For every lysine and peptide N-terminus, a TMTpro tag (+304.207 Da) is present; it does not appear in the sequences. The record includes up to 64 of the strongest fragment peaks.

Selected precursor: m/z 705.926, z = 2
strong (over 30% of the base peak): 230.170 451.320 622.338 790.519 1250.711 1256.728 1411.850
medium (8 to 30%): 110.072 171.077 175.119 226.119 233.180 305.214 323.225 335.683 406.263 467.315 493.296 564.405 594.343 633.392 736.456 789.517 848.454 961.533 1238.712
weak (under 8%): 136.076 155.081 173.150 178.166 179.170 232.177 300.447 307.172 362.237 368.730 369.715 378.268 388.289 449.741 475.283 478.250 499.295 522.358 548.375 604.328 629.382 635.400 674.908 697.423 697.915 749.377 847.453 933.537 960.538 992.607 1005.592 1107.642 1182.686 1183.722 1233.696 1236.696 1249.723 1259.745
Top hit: TSEPQLK
Conf.: 90%
Modifications: only the fixed ones | Elemental formula: C50[13C]14H109N11[15N]4O19 | Intensity explained: 27% | Protein: Uncharacterized protein C11orf98 (C11orf98, E9PRG8) | Residues: 97-103 | Measured neutral mass: 1409.837 Da
Annotation:
whole tag	305.214
a1	378.268
b1	406.263
y1	451.320
b2-18	475.283
b2	493.296
y2	564.405
a3	594.343
b3-18	604.328
b3	622.338
y4	789.517
b5	847.453
b6	960.538
y6	1005.592

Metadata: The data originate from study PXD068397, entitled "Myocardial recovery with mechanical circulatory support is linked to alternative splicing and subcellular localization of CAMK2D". The sample comes from Homo sapiens. The proteins underwent trypsin digestion. For these measurements the instrument was Q Exactive HF-X. Charge deconvolution was applied to those fragments whose charge was readable.